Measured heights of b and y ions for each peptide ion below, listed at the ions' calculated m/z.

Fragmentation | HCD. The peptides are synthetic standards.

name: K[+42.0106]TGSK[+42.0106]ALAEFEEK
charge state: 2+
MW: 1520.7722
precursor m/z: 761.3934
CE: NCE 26
# mz | height | label
1250.626 | 100 | y11
936.467 | 53 | y8
272.160 | 44 | b2
865.430 | 34 | y7
552.266 | 25 | y4
1351.674 | 24 | y12
681.309 | 23 | y5
1106.573 | 22 | y9
1193.605 | 15 | y10
276.155 | 12 | y2
657.357 | 11 | b6
770.441 | 11 | b7
416.214 | 10 | b4
586.320 | 10 | b5
329.182 | 9 | b3
405.198 | 9 | y3
676.341 | 9 | y12++
970.520 | 8 | b9
147.113 | 6 | y1
841.478 | 6 | b8
1117.589 | 4 | b10
625.817 | 3 | y11++
1246.631 | 3 | b11
1375.674 | 3 | b12
553.790 | 2 | y9++
485.764 | 1 | b9++
597.306 | 1 | y10++
END

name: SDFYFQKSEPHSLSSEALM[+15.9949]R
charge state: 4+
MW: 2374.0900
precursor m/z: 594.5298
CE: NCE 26
# mz | height | label
725.018 | 100 | y18+++
203.066 | 41 | b2
506.276 | 37 | y4
622.309 | 37 | y11++
675.995 | 32 | y17+++
435.238 | 30 | y3
763.360 | 24 | y19+++
322.154 | 22 | y2
935.418 | 17 | b16++
809.382 | 16 | y7
621.640 | 15 | y16+++
350.135 | 12 | b3
253.641 | 10 | y4++
730.346 | 10 | y13++
827.381 | 10 | b14++
635.318 | 9 | y5
218.123 | 8 | y3++
931.957 | 8 | y16++
722.350 | 7 | y6
794.393 | 7 | y14++
870.897 | 7 | b15++
970.937 | 7 | b17++
1009.498 | 7 | y9
683.807 | 6 | b11++
783.865 | 6 | b13++
175.119 | 5 | y1
858.423 | 5 | y15++
513.198 | 4 | b4
727.323 | 4 | b12++
922.466 | 4 | y8
485.218 | 3 | b12+++
660.266 | 3 | b5
1132.495 | 2 | b9
573.782 | 1 | y10++
END

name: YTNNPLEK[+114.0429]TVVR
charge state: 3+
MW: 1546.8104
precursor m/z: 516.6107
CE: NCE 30
# mz | height | label
528.314 | 100 | y8++
474.303 | 76 | y4
845.484 | 74 | y6
716.441 | 46 | y5
1055.621 | 45 | y8
175.119 | 36 | y1
493.204 | 33 | b4
373.256 | 30 | y3
274.187 | 24 | y2
358.724 | 22 | y5++
590.257 | 22 | b5
585.336 | 19 | y9++
265.118 | 16 | b2
692.881 | 15 | y11++
958.568 | 14 | y7
423.246 | 8 | y6++
832.384 | 6 | b7
642.357 | 5 | y10++
703.341 | 5 | b6
1169.664 | 5 | y9
479.788 | 4 | y7++
END

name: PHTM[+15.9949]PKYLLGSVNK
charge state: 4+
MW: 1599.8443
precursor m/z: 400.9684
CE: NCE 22
# mz | height | label
492.752 | 100 | b8++
504.278 | 62 | y5
261.156 | 15 | y2
447.256 | 14 | y4
360.224 | 13 | y3
483.202 | 13 | b4
436.210 | 10 | b7++
235.119 | 7 | b2
224.132 | 5 | y4++
549.294 | 5 | b9++
708.350 | 5 | b6
147.113 | 4 | y1
252.642 | 4 | y5++
577.805 | 4 | b10++
336.167 | 2 | b3
354.679 | 2 | b6++
617.362 | 2 | y6
180.616 | 1 | y3++
242.105 | 1 | b4++
END